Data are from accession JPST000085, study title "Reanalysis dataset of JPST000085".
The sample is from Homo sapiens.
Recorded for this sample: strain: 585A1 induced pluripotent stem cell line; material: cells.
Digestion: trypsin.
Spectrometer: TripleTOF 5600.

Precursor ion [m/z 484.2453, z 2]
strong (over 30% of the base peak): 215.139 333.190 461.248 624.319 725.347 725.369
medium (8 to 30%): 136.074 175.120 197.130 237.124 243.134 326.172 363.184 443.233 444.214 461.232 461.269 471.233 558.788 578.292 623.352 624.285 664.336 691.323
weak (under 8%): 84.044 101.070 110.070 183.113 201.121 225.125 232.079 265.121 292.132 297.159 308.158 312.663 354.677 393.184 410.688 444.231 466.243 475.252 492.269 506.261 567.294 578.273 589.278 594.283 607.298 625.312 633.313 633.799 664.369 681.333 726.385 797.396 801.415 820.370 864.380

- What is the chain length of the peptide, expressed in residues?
  The peptide is 8 residues long.

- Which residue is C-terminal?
  Arginine (R).

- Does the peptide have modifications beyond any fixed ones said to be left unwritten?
  Negative.

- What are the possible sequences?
  EITYQGTR (secure)

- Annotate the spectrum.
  {"E-18 immonium": 84.044, "Q immonium": 101.070, "Y immonium": 136.074, "y1": 175.120, "a2": 215.139, "b2-18": 225.125, "int. TY-28": 237.124, "b2": 243.134, "int. TY": 265.121, "int. YQ": 292.132, "y5^2": 312.663, "b3-18": 326.172, "y3": 333.190, "y6^2": 363.184, "y4-18": 443.233, "y4-17": 444.214, "y4": 461.248, "int. ITYQ": 506.261, "y5": 624.319, "y6": 725.347}

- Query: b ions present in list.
  b2.